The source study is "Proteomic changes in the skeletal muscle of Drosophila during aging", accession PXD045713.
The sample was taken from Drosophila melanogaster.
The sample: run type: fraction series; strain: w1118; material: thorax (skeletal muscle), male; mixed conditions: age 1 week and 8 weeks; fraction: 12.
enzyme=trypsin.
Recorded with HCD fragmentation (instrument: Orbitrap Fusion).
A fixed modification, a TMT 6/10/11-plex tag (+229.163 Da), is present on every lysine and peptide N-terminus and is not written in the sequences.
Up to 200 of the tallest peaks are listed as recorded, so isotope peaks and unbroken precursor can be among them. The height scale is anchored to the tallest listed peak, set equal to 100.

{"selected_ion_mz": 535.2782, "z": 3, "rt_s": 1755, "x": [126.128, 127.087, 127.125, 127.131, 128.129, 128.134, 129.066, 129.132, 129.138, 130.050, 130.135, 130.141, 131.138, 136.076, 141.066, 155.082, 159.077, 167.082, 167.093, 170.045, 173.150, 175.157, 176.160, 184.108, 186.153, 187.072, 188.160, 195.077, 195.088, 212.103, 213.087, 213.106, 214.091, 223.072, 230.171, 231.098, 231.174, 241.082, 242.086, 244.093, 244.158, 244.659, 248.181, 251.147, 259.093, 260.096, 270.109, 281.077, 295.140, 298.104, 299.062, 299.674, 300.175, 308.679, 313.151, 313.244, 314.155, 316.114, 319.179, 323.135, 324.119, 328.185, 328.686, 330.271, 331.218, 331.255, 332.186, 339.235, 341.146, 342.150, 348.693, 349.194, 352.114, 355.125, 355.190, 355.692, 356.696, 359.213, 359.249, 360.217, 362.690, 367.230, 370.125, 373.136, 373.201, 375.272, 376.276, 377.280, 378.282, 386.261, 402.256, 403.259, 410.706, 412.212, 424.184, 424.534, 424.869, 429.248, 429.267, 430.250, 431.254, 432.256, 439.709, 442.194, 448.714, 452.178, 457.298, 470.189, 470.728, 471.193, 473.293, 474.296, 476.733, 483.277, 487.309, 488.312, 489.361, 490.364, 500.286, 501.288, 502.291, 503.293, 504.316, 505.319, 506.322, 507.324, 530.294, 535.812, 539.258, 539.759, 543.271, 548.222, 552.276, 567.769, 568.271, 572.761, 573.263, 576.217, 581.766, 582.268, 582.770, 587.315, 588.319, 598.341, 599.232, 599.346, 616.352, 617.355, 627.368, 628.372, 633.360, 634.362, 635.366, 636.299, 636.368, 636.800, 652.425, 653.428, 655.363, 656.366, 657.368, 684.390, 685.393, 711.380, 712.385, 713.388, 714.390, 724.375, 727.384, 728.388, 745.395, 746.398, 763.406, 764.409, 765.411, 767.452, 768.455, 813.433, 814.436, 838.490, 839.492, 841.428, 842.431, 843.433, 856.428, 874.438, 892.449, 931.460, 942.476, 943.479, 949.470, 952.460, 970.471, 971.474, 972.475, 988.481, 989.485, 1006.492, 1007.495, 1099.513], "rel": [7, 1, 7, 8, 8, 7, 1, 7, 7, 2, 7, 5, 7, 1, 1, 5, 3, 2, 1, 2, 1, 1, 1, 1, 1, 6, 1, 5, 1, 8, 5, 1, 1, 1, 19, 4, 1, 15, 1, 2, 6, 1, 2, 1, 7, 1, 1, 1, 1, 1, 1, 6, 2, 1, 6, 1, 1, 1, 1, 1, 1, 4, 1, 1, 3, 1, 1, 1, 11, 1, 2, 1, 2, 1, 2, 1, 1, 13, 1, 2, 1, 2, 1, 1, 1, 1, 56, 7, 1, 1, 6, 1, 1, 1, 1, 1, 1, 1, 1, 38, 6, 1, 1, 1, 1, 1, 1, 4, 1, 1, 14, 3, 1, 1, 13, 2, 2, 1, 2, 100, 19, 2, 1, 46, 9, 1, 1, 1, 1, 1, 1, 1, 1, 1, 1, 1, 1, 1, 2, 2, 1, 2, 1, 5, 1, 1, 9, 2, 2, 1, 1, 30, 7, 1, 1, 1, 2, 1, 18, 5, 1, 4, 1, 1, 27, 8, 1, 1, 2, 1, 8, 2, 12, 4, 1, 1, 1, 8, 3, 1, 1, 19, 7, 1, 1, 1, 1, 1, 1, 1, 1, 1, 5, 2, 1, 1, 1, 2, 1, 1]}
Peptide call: EAAPGGEEEEK
Conf.: near certain
Molecular formula: C62[13C]8H112N14[15N]2O26 | Mass error: -0.9 ppm | Explained intensity: 87% | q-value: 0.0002 | Observed mass: 1602.813 Da
Assignments:
126.128 → reporter
127.087 → internal-PG-CO
127.125 → reporter
127.131 → reporter
128.129 → reporter
128.134 → reporter
129.132 → reporter
129.138 → reporter
130.135 → reporter
130.141 → reporter
131.138 → reporter
155.082 → internal-PG
159.077 → internal-GE-CO
187.072 → internal-GE
212.103 → internal-PGG
213.106 → internal-PGG M+1
230.171 → tag ion
231.098 → internal-EE-CO
231.174 → tag ion M+1
241.082 → internal-EE-H2O
242.086 → internal-EE-H2O M+1
244.093 → internal-GGE
244.158 → y_2-H2O²⁺
244.659 → y_2-H2O²⁺ M+1
259.093 → internal-EE
260.096 → internal-EE M+1
298.104 → internal-GEE-H2O
308.679 → y_3-H2O²⁺
316.114 → internal-GEE
331.218 → a_1
341.146 → internal-PGGE
342.150 → internal-PGGE M+1
359.213 → b_1
359.249 → y_1-NH3
360.217 → b_1 M+1
373.136 → internal-GGEE
373.201 → y_4-H2O²⁺
376.276 → y_1
377.280 → y_1 M+1
378.282 → y_1 M+2
402.256 → a_2
403.259 → a_2 M+1
430.250 → b_2
431.254 → b_2 M+1
432.256 → b_2 M+2
470.189 → internal-PGGEE
471.193 → internal-PGGEE M+1
473.293 → a_3
474.296 → a_3 M+1
483.277 → b_3-H2O
487.309 → y_2-H2O
488.312 → y_2-H2O M+1
501.288 → b_3
502.291 → b_3 M+1
503.293 → b_3 M+2
505.319 → y_2
506.322 → y_2 M+1
507.324 → y_2 M+2
543.271 → y_8-H2O²⁺
552.276 → y_8²⁺
598.341 → b_4
599.232 → internal-PGGEEE
599.346 → b_4 M+1
616.352 → y_3-H2O
617.355 → y_3-H2O M+1
627.368 → a_5
628.372 → a_5 M+1
634.362 → y_3
635.366 → y_3 M+1
636.368 → y_3 M+2
655.363 → b_5
656.366 → b_5 M+1
657.368 → b_5 M+2
684.390 → a_6
685.393 → a_6 M+1
712.385 → b_6
713.388 → b_6 M+1
714.390 → b_6 M+2
745.395 → y_4-H2O
746.398 → y_4-H2O M+1
763.406 → y_4
764.409 → y_4 M+1
765.411 → y_4 M+2
813.433 → a_7
814.436 → a_7 M+1
841.428 → b_7
842.431 → b_7 M+1
843.433 → b_7 M+2
874.438 → y_5-H2O
892.449 → y_5
931.460 → y_6-H2O
942.476 → a_8
943.479 → a_8 M+1
949.470 → y_6
952.460 → b_8-H2O
970.471 → b_8
971.474 → b_8 M+1
972.475 → b_8 M+2
988.481 → y_7-H2O
989.485 → y_7-H2O M+1
1006.492 → y_7
1007.495 → y_7 M+1
1099.513 → b_9